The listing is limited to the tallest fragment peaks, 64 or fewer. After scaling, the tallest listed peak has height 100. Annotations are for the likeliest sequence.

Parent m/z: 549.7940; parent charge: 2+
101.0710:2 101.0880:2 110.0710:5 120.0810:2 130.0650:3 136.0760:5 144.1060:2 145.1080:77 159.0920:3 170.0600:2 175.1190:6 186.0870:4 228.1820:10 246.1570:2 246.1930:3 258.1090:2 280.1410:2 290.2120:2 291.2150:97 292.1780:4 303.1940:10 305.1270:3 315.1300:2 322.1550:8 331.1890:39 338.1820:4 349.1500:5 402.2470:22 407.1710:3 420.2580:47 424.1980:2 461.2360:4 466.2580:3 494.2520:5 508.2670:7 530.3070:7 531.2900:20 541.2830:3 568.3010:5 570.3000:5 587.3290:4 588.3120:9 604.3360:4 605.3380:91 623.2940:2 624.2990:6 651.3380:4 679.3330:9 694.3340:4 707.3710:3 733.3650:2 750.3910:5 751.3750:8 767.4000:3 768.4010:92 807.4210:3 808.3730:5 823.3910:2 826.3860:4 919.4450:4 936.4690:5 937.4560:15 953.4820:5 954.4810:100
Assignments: y1 +K[+144.1021] (291.2150), y3 +GC[+57.0215] (508.2670), y4 +D (623.2940), y5 +A (694.3340), y6 +I (807.4210), b1 +[+144.1021]-F (292.1780), b6 (808.3730), p-17(2+) (541.2830), immonium F (120.0810), cleaved tag (145.1080)
First choice: [+144.1021]-FIADGC[+57.0215]K[+144.1021] (99%)
Molecular formula: C43[13C]6H79N11[15N]2O13S
Share of listed intensity explained: 24%
Bond coverage: 5 of 6
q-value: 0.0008
From protein: BAR/IMD domain-containing adapter protein 2-like 1 (Baiap2l1, Q9DBJ3)
Residues: 177-183
Residues whose order the peaks leave open: G5-C6

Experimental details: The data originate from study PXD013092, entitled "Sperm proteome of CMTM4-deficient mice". Derived from Mus musculus. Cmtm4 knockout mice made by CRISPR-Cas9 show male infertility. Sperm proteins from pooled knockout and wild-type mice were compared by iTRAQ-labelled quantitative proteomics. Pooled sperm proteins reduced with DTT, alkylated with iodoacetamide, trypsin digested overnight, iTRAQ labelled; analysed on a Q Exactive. The sample: material: sperm; itraq mix: Cmtm4 knockout and wild type. Digestion protease: trypsin. Recorded on Q Exactive.